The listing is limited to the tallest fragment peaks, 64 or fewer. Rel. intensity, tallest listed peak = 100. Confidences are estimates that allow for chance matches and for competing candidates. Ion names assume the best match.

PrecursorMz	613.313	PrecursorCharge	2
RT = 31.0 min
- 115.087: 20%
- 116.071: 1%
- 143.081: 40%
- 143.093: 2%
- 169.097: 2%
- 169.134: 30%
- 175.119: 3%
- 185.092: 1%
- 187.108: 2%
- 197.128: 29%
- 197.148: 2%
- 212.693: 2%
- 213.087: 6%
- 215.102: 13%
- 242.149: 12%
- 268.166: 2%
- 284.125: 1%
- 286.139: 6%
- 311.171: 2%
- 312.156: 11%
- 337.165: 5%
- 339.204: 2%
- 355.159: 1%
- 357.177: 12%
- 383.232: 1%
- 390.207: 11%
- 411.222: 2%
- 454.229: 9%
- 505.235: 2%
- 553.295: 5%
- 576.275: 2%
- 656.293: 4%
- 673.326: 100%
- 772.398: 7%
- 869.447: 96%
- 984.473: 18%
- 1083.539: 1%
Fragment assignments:
y1 175.119
y3 390.207
y4 505.235
y5 576.275
y6 673.326
y6^2 337.165
y7 772.398
y8 869.447
y9 984.473
y10 1083.539
b2 143.081
b3 242.149
b4 357.177
b5 454.229
b6 553.295
y6-NH3 656.293
a2 115.087
int. PA 169.097
int. PV-CO 169.134
int. DP-CO 185.092
int. VD-CO 187.108
int. PV 197.128
int. DP 213.087
int. VD 215.102
int. VPA 268.166
int. PAD 284.125
int. AVD 286.139
int. VDP 312.156
int. VDPV 411.222
Best candidate: AAVDPVPADNTR
Chance of being right: 0.99
Next best: none
Monoisotopic mass: 1224.6099 Da
Explained intensity: 97%
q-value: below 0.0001
Stretches of unproven order: N10-T11

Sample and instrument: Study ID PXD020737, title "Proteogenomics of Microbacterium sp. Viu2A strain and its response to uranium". The sample material stems from Microbacterium sp. Conditions of this sample: strain: Viu2A. Digest: trypsin. Data acquired on Q Exactive HF.